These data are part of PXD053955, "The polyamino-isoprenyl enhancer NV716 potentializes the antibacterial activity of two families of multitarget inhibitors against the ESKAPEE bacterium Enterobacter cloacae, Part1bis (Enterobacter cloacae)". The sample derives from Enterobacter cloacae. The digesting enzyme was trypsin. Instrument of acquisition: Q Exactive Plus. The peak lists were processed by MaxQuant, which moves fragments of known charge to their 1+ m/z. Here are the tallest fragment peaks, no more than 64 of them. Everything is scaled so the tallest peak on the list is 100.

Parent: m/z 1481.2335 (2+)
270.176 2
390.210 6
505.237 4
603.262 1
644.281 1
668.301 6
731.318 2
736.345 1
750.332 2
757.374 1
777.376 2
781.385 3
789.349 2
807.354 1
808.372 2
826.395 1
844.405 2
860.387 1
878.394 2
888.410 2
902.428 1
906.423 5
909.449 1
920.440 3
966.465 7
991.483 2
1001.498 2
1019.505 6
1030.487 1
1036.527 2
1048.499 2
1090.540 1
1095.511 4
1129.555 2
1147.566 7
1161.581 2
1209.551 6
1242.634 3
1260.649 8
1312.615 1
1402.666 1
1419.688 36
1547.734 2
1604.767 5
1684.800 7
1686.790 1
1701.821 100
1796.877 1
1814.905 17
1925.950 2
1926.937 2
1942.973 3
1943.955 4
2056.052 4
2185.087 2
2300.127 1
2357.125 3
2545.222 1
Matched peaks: 390.210 (y3); 505.237 (y4); 668.301 (y5); 781.385 (y6); 909.449 (y7); 966.465 (y8); 1095.511 (y9); 1209.551 (y10); 1419.688 (y12); 1547.734 (y13); 1604.767 (y14); 1701.821 (y15); 1814.905 (y16); 1942.973 (y17); 2056.052 (y18); 2185.087 (y19); 2300.127 (y20); 2357.125 (y21); 2545.222 (y23); 777.376 (b8); 906.423 (b9); 1019.505 (b10); 1147.566 (b11); 1260.649 (b12); 1402.666 (y12-NH3); 1684.800 (y15-NH3); 1925.950 (y17-NH3); 888.410 (b9-H2O); 1001.498 (b10-H2O); 1129.555 (b11-H2O); 1242.634 (b12-H2O)
Possible peptides:
#1 VAVFSTGDELQLPGQPLNEGQIYDTNR	0.95
PTMs: none | Elemental formula: C129H201N35O45 | Calculated monoisotopic mass: 2960.4516 Da | Cleavages seen: 19 of 26